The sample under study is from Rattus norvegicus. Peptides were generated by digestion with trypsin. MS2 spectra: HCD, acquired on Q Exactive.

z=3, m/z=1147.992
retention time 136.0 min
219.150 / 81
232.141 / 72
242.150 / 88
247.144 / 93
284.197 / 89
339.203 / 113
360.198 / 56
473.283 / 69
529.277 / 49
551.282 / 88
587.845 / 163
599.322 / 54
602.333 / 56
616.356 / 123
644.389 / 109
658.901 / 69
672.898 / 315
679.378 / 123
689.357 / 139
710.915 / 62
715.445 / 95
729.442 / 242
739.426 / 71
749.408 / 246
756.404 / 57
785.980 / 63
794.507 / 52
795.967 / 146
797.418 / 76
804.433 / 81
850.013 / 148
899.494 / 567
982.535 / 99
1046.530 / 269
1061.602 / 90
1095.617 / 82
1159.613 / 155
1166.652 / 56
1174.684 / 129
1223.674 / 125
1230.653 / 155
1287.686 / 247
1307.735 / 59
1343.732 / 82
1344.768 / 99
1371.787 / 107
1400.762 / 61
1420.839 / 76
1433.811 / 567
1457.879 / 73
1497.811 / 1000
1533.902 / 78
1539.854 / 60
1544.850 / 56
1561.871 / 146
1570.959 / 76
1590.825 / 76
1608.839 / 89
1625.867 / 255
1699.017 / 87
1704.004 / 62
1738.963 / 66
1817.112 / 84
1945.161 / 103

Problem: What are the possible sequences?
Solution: VFPPNLEKPTLAIIGLIQPLGAIM[+15.9949]PISELQGR
Estimated confidence: 99%

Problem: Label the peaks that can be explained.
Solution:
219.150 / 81 a(2)+
232.141 / 72 y(2)+
242.150 / 88 internal-IQ
247.144 / 93 b(2)+
284.197 / 89 internal-IIG
339.203 / 113 internal-IQP
360.198 / 56 y(3)+
473.283 / 69 y(4)+
529.277 / 49 none
551.282 / 88 internal-PPNLE
587.845 / 163 none
599.322 / 54 internal-PLGAIM[+15.9949]
602.333 / 56 none
616.356 / 123 none
644.389 / 109 none
658.901 / 69 none
672.898 / 315 none
679.378 / 123 internal-PPNLEK
689.357 / 139 y(6)+
710.915 / 62 b(13)++
715.445 / 95 none
729.442 / 242 none
739.426 / 71 none
749.408 / 246 y(14)++
756.404 / 57 none
785.980 / 63 none
794.507 / 52 none
795.967 / 146 b(15)++
797.418 / 76 b(7)+
804.433 / 81 y(15)-H2O++
850.013 / 148 none
899.494 / 567 y(8)+
982.535 / 99 y(9)-CH4SO+
1046.530 / 269 y(9)+
1061.602 / 90 none
1095.617 / 82 y(10)-CH4SO+
1159.613 / 155 y(10)+
1166.652 / 56 y(11)-CH4SO+
1174.684 / 129 none
1223.674 / 125 y(12)-CH4SO+
1230.653 / 155 y(11)+
1287.686 / 247 none
1307.735 / 59 b(12)+
1343.732 / 82 none
1344.768 / 99 none
1371.787 / 107 none
1400.762 / 61 y(13)+
1420.839 / 76 none
1433.811 / 567 y(14)-CH4SO+
1457.879 / 73 none
1497.811 / 1000 y(14)+
1533.902 / 78 b(14)+
1539.854 / 60 none
1544.850 / 56 none
1561.871 / 146 y(15)-CH4SO+
1570.959 / 76 none
1590.825 / 76 none
1608.839 / 89 y(15)-NH3+
1625.867 / 255 y(15)+
1699.017 / 87 none
1704.004 / 62 b(16)+
1738.963 / 66 y(16)+
1817.112 / 84 none
1945.161 / 103 b(18)+

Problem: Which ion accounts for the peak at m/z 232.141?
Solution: At m/z 232.141 the ion is y(2)+, which denotes the last 2 residues (GR), charge 1+.